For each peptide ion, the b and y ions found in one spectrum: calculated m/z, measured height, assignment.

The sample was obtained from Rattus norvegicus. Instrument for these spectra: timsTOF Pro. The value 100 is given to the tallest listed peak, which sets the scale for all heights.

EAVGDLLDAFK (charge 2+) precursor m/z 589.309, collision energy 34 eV
878.462:100 (y8)
977.530:42 (y9)
365.218:35 (y3)
821.440:30 (y7)
294.181:29 (y2)
480.245:27 (y4)
201.087:26 (b2)
593.329:25 (y5)
706.413:25 (y6)
300.155:25 (b3)
585.288:21 (b6)
472.204:21 (b5)
698.372:18 (b7)
1048.567:6 (y10)
884.436:6 (b9)

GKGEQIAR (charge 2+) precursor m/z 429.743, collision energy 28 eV
673.363:100 (y6)
616.341:14 (y5)
487.299:10 (y4)
359.240:5 (y3)
613.330:4 (b6)
801.458:4 (y7)
246.156:3 (y2)
372.188:3 (b4)
684.367:3 (b7)
500.246:2 (b5)
243.145:1 (b3)

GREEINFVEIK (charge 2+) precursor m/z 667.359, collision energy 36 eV
635.376:100 (y5)
749.419:97 (y6)
1074.521:89 (b9)
488.308:81 (y4)
389.239:77 (y3)
472.215:72 (b4)
846.410:67 (b7)
945.479:59 (b8)
699.342:30 (b6)
1187.605:27 (b10)